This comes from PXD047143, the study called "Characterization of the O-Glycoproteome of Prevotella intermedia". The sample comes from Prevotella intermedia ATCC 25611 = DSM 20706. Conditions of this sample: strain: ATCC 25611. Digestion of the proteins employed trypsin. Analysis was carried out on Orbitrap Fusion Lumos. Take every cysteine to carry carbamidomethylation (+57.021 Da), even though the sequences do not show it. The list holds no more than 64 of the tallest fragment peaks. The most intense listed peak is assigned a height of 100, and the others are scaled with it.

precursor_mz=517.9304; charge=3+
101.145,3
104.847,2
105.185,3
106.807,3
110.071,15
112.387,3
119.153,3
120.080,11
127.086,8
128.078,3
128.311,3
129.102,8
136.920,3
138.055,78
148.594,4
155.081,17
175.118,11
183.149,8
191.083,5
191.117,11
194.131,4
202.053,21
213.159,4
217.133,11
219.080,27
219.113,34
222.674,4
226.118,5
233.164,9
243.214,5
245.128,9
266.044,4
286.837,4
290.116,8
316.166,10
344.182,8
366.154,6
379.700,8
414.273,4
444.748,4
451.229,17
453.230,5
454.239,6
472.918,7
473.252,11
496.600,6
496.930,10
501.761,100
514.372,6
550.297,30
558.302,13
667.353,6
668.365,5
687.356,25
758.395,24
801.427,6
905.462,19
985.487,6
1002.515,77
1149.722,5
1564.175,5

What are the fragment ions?
110.071 → imm(H)
120.080 → imm(F)
155.081 → b2-CH4SO
175.118 → y1
191.083 → a2
191.117 → int AF-CO
217.133 → int PF-CO
219.080 → b2
219.113 → int AF
226.118 → y3(2+)
245.128 → int PF
290.116 → b3
316.166 → int PFA
344.182 → y5(2+)
379.700 → y6(2+)
451.229 → y3
453.230 → y7(2+)
496.600 → prec-CH4SO(3+)
501.761 → y8(2+)
550.297 → y4
558.302 → y9(2+)
667.353 → y11(2+)
687.356 → y5
758.395 → y6
801.427 → b8-CH4SO
905.462 → y7
985.487 → y8-NH3
1002.515 → y8

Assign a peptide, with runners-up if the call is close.
AM[Oxidation]AFLPFAHVFER [0.99]